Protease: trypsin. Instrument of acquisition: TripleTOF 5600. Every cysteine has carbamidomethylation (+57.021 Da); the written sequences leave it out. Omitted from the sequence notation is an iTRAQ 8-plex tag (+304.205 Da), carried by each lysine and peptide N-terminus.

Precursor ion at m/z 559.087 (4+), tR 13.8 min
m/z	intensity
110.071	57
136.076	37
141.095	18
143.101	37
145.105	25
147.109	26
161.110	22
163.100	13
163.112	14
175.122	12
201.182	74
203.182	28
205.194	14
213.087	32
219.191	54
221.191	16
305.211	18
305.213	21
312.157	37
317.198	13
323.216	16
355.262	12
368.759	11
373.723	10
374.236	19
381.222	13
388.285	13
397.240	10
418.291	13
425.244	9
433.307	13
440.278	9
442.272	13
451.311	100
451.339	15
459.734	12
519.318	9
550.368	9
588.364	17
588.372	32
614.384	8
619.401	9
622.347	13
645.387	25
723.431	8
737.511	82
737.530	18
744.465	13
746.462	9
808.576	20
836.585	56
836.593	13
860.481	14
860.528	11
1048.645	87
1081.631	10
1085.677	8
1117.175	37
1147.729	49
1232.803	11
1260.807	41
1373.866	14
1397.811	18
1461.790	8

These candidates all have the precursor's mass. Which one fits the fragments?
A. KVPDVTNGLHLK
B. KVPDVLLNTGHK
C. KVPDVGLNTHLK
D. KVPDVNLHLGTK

KVPDVLLNTGHK, listed as B. Matched b and y ions stand at 6 for A, 12 for B, 6 for C and 6 for D.

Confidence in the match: very strong, 99%
Fragment ions:
110.071 imm(H)
213.087 internal PD
305.211 intact tag
373.723 y4(2+)
433.307 y1-H2O
451.311 y1
588.372 y2
645.387 y3
737.511 b1
744.465 b8(2+)
808.576 a2
836.585 b2
860.481 y5
1048.645 b4
1117.175 p(2+)
1147.729 b5
1232.803 a6
1260.807 b6
1373.866 b7
1397.811 y10